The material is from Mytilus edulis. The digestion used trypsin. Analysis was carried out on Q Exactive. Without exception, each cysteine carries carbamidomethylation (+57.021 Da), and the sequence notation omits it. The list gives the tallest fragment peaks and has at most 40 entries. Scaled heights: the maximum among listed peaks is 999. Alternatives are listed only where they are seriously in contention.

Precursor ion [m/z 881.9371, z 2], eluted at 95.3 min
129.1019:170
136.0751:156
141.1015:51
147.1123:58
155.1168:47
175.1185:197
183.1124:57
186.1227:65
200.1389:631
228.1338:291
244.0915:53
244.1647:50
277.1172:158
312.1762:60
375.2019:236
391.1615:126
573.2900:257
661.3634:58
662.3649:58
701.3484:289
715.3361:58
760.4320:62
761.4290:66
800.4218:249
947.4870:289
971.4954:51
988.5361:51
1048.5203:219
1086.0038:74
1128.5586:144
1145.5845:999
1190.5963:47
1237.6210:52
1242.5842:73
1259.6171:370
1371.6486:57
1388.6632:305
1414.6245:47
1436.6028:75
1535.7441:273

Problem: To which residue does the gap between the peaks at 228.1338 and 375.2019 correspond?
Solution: The gap amounts to 147.0681; the matching residue is phenylalanine (F) at residue mass 147.0684.

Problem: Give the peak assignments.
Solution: 175.1185 -> y1 +R; 312.1762 -> y2 +H; 573.2900 -> y4 +FN; 701.3484 -> y5 +Q; 800.4218 -> y6 +V; 947.4870 -> y7 +F; 1048.5203 -> y8 +T; 1145.5845 -> y9 +P; 1259.6171 -> y10 +N; 1388.6632 -> y11 +E; 1535.7441 -> y12 +F; 228.1338 -> b2 +NI; 375.2019 -> b3 +F; 715.3361 -> b6 +ENP; 1190.5963 -> b10; 1128.5586 -> y9-NH3; 1242.5842 -> y10-NH3; 1371.6486 -> y11-NH3; 200.1389 -> a2; 244.0915 -> int. EN; 277.1172 -> int. FE; 391.1615 -> int. FEN

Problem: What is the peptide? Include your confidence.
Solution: NIFENPTFVQFNHR (almost certain, 99%)

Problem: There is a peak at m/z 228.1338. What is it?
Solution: It is b2 at m/z 228.1338: the first 2 residues (NI), charge 1+.

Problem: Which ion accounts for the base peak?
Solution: That's y9 at m/z 1145.5845, in other words the last 9 residues (PTFVQFNHR), charge 1+.

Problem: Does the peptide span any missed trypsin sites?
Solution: None were missed.

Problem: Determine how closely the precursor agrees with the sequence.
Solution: Calculated m/z: 881.9366; error: +0.5 ppm.